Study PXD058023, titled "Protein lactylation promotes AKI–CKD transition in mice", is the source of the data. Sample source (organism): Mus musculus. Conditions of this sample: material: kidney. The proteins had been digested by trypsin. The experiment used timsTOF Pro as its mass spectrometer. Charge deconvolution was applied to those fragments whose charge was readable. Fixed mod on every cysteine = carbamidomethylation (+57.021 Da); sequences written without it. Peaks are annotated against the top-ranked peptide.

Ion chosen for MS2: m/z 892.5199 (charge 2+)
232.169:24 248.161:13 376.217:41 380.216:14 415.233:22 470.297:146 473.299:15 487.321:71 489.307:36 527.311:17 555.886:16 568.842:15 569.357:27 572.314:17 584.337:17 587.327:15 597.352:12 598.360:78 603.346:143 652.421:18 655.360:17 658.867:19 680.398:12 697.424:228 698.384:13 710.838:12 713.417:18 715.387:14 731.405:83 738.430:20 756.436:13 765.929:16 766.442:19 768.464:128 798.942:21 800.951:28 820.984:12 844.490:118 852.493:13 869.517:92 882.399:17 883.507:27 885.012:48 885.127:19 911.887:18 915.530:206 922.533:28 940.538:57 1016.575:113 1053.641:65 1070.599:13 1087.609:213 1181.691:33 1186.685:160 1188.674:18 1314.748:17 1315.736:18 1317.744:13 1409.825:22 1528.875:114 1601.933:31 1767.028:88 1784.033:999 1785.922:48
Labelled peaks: y2 +TK 248.161, y3 +Q 376.217, y4 +L 489.307, y5 +N 603.346, y6 +Q 731.405, y7 +L 844.490, y8 +A 915.530, y9 +T 1016.575, y10 +A 1087.609, y11 +V 1186.685, y12 +Q 1314.748, y13 +K(+86.04) 1528.875, b4 470.297, b5 +Q 598.360, b6 +V 697.424, b7 +A 768.464, b8 +T 869.517, b9 +A 940.538, b10 +L 1053.641, b10²⁺ 527.311, b11 +Q 1181.691, y10-NH3 1070.599, y13-NH3²⁺ 756.436, b6-NH3 680.398, b8-NH3 852.493, b9-H2O 922.533, prec-H2O²⁺ 883.507, prec 1784.033
Likeliest peptide: ALAK(+86.04)QVATALQNLQTK 0.90
Formula: C78H138N22O25 | Calculated mass: 1783.0203 Da | Precursor mass error: +2.7 ppm | Cleavages seen: 12 of 15 | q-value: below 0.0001 | Protein match: Vinculin (Vcl, Q64727) | Protein's organism: Mus musculus | Order taken from the database: A1-A3, T15-K16